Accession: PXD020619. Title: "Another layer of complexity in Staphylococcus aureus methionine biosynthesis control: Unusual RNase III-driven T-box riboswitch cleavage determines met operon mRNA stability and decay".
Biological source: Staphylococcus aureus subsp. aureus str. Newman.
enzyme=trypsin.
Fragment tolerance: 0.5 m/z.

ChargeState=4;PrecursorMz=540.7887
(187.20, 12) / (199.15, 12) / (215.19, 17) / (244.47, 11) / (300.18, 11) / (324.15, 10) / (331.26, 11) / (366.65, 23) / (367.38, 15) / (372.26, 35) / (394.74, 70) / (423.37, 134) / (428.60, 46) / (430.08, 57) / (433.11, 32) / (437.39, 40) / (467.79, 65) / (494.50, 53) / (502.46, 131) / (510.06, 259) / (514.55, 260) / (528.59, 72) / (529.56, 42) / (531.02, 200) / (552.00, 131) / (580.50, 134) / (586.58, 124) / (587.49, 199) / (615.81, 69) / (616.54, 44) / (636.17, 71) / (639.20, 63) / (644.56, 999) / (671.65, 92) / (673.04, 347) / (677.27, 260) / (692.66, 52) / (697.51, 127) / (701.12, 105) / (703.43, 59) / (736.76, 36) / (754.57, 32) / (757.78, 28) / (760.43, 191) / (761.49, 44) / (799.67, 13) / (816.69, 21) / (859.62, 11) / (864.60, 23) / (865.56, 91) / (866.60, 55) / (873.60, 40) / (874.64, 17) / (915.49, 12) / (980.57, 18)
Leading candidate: [Carbamidomethyl]-MNKTDLINAVAEQADLTKK 65%; alternatively MNK[Carbamidomethyl]TDLINAVAEQADLTKK 5%; alternatively other 30%
Ions assigned for the leading candidate: 430.08 -> y12^3+; 437.39 -> b7^2+; 467.79 -> y13^3+; 502.46 -> y9^2+; 552.00 -> y10^2+; 587.49 -> y11^2+; 644.56 -> y12^2+; 701.12 -> y13^2+; 757.78 -> y14^2+; 760.43 -> b6; 761.49 -> b6 M+1; 865.56 -> y16^2+; 873.60 -> b7; 874.64 -> b7 M+1